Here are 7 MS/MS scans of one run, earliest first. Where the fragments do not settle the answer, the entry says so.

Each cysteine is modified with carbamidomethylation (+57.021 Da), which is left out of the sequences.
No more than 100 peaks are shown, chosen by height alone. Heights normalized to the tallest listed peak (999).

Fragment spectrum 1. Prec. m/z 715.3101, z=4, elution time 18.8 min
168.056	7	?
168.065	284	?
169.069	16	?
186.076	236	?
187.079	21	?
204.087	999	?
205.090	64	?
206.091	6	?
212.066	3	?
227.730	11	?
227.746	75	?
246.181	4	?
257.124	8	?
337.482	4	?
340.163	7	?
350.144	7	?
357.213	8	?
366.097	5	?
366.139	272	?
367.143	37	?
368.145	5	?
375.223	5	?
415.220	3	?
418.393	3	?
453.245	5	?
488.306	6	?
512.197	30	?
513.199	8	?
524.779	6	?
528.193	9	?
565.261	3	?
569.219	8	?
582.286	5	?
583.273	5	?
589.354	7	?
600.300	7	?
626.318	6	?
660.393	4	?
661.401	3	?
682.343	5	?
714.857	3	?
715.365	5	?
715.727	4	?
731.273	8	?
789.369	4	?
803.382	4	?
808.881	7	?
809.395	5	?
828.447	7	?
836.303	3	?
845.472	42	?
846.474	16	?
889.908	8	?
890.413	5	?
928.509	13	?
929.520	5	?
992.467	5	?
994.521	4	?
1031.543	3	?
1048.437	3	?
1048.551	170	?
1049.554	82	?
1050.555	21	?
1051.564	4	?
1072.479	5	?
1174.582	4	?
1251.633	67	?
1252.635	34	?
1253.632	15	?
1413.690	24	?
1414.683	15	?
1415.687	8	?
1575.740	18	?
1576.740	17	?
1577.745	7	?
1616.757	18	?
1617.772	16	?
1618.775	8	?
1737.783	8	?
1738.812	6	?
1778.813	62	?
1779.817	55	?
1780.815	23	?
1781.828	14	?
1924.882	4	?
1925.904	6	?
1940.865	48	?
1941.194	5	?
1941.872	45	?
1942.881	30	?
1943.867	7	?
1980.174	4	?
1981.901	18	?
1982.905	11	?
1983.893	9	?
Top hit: no reliable match

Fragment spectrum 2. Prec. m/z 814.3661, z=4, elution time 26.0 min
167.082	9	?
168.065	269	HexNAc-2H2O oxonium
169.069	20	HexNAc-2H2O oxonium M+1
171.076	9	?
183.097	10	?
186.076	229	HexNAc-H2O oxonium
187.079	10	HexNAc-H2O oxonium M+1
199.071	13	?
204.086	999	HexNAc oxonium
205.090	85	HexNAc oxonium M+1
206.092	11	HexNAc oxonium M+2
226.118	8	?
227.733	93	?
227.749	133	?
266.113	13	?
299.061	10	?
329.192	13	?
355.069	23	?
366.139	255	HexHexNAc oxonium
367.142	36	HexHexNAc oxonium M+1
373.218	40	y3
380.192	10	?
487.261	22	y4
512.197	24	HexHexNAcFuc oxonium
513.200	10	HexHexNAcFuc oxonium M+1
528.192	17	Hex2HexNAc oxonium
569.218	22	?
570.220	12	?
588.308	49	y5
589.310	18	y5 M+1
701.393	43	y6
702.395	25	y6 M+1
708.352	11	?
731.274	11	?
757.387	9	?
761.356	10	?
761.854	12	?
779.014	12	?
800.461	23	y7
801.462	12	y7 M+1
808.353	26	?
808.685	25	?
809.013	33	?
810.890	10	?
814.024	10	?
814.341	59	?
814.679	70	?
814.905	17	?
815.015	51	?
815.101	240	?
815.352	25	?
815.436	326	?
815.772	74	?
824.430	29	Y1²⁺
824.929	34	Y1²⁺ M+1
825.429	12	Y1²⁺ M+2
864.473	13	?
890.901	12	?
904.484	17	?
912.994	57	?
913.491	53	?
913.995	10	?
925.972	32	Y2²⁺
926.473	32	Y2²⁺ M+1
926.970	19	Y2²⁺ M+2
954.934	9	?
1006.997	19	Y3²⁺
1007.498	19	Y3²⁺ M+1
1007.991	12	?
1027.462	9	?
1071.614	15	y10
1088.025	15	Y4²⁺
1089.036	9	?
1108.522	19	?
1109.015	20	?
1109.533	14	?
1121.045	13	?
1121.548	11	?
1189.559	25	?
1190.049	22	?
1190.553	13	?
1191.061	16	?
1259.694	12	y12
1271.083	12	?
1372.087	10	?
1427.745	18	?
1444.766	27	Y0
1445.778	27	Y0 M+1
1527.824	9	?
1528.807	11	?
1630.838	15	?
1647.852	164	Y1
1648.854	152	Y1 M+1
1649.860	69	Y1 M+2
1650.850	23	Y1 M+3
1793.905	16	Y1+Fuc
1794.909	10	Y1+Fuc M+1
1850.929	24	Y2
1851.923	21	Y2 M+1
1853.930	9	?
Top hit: AN(HexNAc5Hex4Fuc1)STGTLVITNPTR
Probability correct: 0.90

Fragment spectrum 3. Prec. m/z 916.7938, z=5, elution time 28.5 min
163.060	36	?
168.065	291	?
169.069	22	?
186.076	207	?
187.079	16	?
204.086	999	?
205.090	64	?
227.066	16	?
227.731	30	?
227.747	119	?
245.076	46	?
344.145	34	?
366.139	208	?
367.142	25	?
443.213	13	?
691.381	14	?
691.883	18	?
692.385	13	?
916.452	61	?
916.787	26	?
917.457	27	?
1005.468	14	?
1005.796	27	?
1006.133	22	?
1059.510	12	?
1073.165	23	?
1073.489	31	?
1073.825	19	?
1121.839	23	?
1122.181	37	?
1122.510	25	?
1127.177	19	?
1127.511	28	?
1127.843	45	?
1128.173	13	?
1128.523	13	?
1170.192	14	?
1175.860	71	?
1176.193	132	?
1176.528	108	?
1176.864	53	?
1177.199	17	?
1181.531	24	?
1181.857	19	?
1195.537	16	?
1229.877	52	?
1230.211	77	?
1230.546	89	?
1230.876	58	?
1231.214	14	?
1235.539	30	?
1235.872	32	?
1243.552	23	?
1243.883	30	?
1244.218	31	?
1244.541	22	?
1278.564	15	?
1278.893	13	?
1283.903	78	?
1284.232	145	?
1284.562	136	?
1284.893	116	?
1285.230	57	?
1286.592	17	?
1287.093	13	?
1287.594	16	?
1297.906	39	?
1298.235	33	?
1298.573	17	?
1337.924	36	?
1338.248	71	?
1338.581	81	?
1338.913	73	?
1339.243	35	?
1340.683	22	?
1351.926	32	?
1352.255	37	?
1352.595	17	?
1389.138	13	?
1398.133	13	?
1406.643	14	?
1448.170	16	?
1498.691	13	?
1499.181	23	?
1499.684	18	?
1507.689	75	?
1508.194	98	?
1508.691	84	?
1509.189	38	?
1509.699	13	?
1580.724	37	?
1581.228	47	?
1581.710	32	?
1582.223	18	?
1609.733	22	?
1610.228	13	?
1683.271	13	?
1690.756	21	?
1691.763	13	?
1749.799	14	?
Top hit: no confident match

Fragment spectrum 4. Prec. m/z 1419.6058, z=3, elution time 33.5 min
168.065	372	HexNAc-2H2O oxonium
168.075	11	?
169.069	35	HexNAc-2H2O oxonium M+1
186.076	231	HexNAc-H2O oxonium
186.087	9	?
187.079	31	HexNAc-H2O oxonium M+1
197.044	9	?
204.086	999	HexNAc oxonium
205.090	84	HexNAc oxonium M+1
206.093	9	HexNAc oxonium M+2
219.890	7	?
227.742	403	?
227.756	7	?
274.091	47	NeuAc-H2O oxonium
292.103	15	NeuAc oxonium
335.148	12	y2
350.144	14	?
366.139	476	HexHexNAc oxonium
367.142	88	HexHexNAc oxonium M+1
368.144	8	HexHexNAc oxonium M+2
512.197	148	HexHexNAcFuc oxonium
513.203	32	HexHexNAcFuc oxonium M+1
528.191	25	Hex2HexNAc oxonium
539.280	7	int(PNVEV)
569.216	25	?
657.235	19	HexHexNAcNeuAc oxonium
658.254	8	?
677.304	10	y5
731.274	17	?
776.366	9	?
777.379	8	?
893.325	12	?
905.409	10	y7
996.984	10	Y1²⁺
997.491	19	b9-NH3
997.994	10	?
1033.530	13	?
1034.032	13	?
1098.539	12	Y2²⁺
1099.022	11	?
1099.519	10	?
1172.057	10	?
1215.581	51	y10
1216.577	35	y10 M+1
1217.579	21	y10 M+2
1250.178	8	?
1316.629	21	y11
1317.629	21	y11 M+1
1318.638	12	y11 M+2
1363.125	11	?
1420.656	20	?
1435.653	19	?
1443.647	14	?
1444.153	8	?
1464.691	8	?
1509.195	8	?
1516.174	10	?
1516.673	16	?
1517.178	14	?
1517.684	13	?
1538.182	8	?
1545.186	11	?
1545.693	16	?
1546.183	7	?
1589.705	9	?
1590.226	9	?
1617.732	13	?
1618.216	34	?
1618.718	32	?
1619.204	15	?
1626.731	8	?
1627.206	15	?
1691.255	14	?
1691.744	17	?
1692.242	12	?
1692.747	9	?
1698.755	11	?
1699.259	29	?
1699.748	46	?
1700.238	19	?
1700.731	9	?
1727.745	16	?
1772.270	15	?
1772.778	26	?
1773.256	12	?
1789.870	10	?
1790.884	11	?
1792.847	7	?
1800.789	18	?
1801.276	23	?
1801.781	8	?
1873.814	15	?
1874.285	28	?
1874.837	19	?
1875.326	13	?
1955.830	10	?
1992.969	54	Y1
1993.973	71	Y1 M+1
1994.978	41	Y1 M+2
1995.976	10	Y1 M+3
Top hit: FLN(HexNAc6Hex5Fuc1NeuAc1)VTPNVEVNVECR picked at isotope +1
Probability correct: 0.90

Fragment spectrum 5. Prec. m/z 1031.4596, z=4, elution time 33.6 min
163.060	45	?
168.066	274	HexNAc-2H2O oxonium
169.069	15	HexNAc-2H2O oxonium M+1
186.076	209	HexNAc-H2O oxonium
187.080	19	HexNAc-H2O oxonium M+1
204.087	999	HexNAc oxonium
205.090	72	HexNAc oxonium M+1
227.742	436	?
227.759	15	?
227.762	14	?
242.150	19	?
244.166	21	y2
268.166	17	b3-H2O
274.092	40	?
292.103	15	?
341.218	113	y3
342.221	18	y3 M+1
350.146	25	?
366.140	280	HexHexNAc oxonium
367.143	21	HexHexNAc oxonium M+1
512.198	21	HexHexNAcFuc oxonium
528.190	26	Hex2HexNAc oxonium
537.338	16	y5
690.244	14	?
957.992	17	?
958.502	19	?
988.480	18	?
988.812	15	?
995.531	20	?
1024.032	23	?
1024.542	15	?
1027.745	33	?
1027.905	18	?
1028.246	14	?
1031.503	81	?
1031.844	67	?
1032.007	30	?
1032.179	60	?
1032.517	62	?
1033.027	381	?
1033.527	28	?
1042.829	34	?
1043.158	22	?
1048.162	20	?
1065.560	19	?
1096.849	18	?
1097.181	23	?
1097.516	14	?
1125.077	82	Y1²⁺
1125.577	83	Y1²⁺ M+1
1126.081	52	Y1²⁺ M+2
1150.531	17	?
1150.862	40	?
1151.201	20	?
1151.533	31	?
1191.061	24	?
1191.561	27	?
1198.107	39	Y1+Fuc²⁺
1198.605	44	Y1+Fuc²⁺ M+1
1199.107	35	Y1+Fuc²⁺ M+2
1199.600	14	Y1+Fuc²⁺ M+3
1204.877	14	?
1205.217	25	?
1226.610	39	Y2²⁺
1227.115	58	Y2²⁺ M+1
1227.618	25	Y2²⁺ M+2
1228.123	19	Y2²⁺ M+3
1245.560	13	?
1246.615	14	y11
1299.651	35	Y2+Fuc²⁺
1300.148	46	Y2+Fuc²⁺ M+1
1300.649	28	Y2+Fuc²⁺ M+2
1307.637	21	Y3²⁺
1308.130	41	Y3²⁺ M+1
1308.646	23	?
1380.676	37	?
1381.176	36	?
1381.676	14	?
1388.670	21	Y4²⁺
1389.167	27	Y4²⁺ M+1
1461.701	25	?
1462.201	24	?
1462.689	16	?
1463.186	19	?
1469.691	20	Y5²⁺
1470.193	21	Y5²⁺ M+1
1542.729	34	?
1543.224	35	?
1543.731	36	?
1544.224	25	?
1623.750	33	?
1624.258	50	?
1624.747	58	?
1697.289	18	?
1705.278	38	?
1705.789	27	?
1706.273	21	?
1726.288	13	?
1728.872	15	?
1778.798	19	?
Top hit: VSVVNSTLAEAHWDPVPPK with an N-glycan of about 2077 Da, composition not settled
Probability correct: 0.90

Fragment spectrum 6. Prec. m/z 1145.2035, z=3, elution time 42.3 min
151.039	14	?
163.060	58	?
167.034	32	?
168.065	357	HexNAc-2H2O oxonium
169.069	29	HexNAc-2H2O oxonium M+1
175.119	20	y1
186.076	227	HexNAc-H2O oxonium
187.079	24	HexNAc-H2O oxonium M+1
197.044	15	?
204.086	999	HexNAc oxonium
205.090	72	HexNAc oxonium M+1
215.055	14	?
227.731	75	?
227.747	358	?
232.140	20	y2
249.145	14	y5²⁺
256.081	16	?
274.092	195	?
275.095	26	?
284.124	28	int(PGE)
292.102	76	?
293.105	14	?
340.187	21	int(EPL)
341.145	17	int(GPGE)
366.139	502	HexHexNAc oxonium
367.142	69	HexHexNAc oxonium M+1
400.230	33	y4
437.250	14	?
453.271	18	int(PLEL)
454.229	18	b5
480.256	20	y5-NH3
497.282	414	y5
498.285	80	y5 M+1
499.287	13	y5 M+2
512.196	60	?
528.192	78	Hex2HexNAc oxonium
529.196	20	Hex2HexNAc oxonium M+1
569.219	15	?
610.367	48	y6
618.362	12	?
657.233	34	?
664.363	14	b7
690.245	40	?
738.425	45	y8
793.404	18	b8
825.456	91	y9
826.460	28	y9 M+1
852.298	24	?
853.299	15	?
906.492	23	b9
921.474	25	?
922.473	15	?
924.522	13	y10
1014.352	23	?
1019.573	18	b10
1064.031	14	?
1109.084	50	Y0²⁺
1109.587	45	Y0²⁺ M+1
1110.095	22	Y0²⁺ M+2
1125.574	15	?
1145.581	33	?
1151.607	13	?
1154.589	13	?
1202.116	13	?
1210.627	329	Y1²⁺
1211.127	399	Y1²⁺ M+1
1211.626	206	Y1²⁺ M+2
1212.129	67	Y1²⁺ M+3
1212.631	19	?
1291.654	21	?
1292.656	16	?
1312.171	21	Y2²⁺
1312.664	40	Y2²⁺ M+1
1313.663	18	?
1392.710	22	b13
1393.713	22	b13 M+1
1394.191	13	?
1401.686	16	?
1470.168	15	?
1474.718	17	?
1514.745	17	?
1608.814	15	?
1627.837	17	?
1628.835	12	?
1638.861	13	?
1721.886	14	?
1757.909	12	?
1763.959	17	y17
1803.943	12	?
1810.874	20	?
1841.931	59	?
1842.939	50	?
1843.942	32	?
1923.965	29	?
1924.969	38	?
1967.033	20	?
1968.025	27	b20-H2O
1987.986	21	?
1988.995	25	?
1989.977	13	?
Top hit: IGPGEPLELLCNVSGALPPAGR with an N-glycan of about 1216 Da, composition not settled
Probability correct: 0.90

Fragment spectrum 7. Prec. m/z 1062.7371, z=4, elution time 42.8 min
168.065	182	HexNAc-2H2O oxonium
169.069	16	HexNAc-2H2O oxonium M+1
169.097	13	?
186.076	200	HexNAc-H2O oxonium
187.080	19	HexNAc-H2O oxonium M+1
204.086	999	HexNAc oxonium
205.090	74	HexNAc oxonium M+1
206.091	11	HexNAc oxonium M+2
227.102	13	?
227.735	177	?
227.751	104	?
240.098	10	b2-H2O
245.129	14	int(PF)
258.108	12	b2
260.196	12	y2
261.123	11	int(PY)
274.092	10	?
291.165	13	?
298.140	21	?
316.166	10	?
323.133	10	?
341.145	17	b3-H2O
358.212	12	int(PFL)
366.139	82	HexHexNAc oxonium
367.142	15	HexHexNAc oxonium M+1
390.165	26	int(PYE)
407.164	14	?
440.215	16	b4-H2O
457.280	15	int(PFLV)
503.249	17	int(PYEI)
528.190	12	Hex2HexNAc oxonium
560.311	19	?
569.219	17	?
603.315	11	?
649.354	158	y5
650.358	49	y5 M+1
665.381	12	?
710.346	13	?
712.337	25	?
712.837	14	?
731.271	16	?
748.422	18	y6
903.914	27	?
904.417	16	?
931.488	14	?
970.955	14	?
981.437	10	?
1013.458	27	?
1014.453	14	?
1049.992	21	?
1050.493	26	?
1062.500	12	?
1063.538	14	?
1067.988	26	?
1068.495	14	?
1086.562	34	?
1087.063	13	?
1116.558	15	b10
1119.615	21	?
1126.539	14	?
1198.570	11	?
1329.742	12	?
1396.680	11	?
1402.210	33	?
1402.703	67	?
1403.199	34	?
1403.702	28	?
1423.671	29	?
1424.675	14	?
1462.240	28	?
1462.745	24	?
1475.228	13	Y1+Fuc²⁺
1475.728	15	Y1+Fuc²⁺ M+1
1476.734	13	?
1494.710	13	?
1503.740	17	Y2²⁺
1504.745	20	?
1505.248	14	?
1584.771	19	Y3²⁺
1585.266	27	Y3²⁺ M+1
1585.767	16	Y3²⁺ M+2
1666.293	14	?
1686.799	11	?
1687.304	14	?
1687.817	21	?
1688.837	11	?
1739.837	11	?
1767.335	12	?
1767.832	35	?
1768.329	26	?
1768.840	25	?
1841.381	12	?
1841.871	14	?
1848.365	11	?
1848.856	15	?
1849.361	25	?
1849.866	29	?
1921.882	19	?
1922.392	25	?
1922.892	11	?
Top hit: EQTVSDPFLVVSN(HexNAc5Hex3Fuc1)TSTFVPYEIK
Probability correct: 0.90

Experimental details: The proteins were cleaved with trypsin. Fragmentation was done with HCD.